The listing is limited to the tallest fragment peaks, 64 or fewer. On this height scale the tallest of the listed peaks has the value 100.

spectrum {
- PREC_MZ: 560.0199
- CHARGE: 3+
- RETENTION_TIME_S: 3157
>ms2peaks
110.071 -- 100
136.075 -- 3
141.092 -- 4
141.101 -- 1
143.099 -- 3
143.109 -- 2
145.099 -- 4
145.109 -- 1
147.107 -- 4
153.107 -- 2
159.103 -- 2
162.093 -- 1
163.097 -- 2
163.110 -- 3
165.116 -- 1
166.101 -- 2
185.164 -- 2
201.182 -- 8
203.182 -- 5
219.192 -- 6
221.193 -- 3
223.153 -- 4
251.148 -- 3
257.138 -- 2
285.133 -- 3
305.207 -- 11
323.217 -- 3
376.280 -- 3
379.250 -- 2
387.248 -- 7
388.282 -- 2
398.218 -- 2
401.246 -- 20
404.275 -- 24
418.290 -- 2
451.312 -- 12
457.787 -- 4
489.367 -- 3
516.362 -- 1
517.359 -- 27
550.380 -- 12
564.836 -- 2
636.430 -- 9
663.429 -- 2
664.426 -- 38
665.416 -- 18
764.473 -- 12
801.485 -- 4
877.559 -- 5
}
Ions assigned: 451.312 -> y1 +K[iTRAQ8plex], 550.380 -> y2 +V, 764.473 -> y4 +VD, 877.559 -> y5 +L, 404.275 -> b1 +[iTRAQ8plex]-V, 517.359 -> b2 +L, 664.426 -> b3 +F, 801.485 -> b4 +H, 401.246 -> b4(2+), 457.787 -> b5(2+) +L, 564.836 -> b7(2+) +VD, 376.280 -> a1, 489.367 -> a2, 636.430 -> a3, 223.153 -> internal-HL-CO, 251.148 -> internal-HL, 257.138 -> internal-FH-CO, 285.133 -> internal-FH, 110.071 -> H immonium, 305.207 -> intact tag
Assignment: [iTRAQ8plex]-VLFHLVDVK[iTRAQ8plex] [99%]
Modifications: an iTRAQ 8-plex tag on the N-terminus and an iTRAQ 8-plex tag on K9
Molecular formula: C66[13C]14H132N18[15N]2O18
Share of listed intensity explained: 75%
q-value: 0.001
Species: Trichinella pseudospiralis
Residues the ladder does not order: V6-D7

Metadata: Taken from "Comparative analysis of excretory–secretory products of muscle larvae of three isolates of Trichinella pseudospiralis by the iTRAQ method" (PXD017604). Sample origin: Trichinella pseudospiralis. Cleaved with trypsin. Instrument | Q Exactive.